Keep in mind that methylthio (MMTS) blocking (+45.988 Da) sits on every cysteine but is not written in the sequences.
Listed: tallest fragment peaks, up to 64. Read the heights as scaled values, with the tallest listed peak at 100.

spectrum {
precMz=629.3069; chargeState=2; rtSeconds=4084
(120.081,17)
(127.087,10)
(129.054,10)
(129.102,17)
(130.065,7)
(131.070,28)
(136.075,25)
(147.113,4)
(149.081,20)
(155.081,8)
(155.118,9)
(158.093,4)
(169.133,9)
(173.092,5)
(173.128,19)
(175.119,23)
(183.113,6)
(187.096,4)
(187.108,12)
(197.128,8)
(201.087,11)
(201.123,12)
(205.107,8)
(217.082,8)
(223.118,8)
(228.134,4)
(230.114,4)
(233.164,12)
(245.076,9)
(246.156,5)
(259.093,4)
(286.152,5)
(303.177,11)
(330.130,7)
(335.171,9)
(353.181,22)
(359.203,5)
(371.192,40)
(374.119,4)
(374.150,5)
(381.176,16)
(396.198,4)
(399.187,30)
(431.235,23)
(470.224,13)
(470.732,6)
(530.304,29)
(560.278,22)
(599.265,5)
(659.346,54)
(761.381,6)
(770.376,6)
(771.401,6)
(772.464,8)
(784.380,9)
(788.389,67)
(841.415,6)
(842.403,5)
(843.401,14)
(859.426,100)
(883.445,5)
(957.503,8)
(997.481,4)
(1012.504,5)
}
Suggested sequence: (-17.03)-QSSIAEEVQQR (prob. 0.99)
Chemical formula: C51H84N16O21
Calculated monoisotopic mass: 1256.5997 Da
Mass error: -0.4 ppm
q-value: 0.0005
Precursor neutral mass: 1256.599 Da
Residues whose order the peaks leave open: Q1-I4
Annotated peaks:
* 158.093 = y1-NH3
* 173.092 = AE-CO internal
* 173.128 = SI-CO internal
* 175.119 = y1
* 183.113 = SI-H2O internal
* 201.087 = AE internal
* 201.123 = SI internal
* 228.134 = VQ internal
* 259.093 = EE internal
* 286.152 = y2-NH3
* 303.177 = y2
* 330.130 = AEE internal
* 371.192 = a4
* 381.176 = b4-H2O
* 399.187 = b4
* 431.235 = y3
* 470.224 = b5
* 530.304 = y4
* 599.265 = b6
* 659.346 = y5
* 770.376 = y6-H2O
* 788.389 = y6
* 841.415 = y7-H2O
* 842.403 = y7-NH3
* 859.426 = y7

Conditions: Biological source: Marchantia polymorpha. Peptides were generated by digestion with trypsin. Fragmentation by HCD; spectra measured on Orbitrap Exploris 480.